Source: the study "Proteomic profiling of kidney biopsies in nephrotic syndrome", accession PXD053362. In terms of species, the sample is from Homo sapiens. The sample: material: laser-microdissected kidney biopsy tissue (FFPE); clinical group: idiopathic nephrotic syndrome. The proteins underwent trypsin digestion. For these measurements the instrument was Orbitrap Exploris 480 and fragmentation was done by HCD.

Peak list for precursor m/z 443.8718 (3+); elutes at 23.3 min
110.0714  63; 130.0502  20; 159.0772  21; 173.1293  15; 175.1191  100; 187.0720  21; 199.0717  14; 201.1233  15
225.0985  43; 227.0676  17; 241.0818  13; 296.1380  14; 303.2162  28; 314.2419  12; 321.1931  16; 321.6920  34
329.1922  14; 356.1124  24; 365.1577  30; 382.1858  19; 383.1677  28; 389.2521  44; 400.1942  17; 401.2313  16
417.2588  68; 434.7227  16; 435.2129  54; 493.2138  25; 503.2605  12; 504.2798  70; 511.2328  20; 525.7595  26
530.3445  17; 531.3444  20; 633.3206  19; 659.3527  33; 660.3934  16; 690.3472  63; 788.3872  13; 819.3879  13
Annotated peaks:
| m/z | ion |
|---|---|
| 110.0714 | immonium H |
| 159.0772 | internal SA |
| 175.1191 | y1 |
| 187.0720 | internal EG |
| 225.0985 | b2 |
| 296.1380 | b3 |
| 365.1577 | b4-H2O |
| 383.1677 | b4 |
| 389.2521 | y3 |
| 493.2138 | b5-H2O |
| 504.2798 | y4 |
| 511.2328 | b5 |
| 633.3206 | y5 |
| 690.3472 | y6 |
| 819.3879 | y7 |
Interpretation: HSASQEGQ(deam)DTIR
Assignment confidence: firm
Chemical formula: C52H84N18O23
Calculated monoisotopic mass: 1328.5957 Da
Error: -1.6 ppm
Intensity explained: 51%
Bonds covered: 9 of 11
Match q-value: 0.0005
Measured neutral mass: 1328.594 Da
Residues whose order the peaks leave open: H1-S2, T10-I11